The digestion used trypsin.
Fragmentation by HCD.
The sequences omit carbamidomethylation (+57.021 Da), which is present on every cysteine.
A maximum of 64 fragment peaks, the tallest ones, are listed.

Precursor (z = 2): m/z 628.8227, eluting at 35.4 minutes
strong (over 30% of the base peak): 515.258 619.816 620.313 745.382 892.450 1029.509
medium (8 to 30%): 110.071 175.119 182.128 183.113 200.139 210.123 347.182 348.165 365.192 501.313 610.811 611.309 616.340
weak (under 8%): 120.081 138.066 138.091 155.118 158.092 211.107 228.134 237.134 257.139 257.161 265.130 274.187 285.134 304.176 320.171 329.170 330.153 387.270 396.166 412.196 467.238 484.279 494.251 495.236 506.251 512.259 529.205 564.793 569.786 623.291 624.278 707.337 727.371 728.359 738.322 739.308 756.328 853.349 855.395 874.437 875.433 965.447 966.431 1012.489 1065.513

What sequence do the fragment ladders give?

The 2+ precursor at m/z 628.8227 corresponds to a neutral mass of 1255.631 Da.

Take water plus a proton (19.018) as the start and read the y series from the C-terminus:
y1 175.119: +156.101 = R
y2 274.187: +99.068 = V
y3 387.270: +113.083 = L/I
y4 501.313: +114.043 = N
y5 616.340: +115.027 = D
y6 745.382: +129.042 = E
y7 892.450: +147.068 = F
y8 1029.509: +137.059 = H
What remains between the final y ion and the whole peptide (MH+)? 227.13 = a gap, perhaps A + R, or L/I + N, or Q + V

b-ion series, N-terminus onward, starting at 1.007 (a proton):
b2 228.134: +227.127 = a gap, perhaps A + R, or L/I + N, or Q + V
b3 365.192: +137.058 = H
b4 512.259: +147.067 = F
b6 756.328: +244.069 = a gap, perhaps D + E, or M(+15.99) + P

Together the steps give <227.127>HFEDNLVR, with each open stretch written as its mass. L stands for leucine or isoleucine, which have the same mass.

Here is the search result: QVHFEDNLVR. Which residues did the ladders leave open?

- QV: calculated 227.127, observed 227.127
Whole peptide: calculated 1255.631 Da, measured 1255.631.

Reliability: confident
Annotated peaks:
110.071,immonium H
120.081,immonium F
158.092,y1-NH3
175.119,y1
200.139,a2
210.123,b2-H2O
211.107,b2-NH3
228.134,b2
237.134,int. VH
257.139,int. HF-CO
257.161,y2-NH3
274.187,y2
285.134,int. HF
347.182,b3-H2O
348.165,b3-NH3
365.192,b3
387.270,y3
494.251,b4-H2O
495.236,b4-NH3
501.313,y4
506.251,y8-H2O^2
512.259,b4
515.258,y8^2
529.205,int. HFED
564.793,y9^2
616.340,y5
619.816,precursor-H2O^2
620.313,precursor-NH3^2
623.291,b5-H2O
624.278,b5-NH3
727.371,y6-H2O
728.359,y6-NH3
738.322,b6-H2O
739.308,b6-NH3
745.382,y6
756.328,b6
853.349,b7-NH3
874.437,y7-H2O
892.450,y7
965.447,b8-H2O
966.431,b8-NH3
1012.489,y8-NH3
1029.509,y8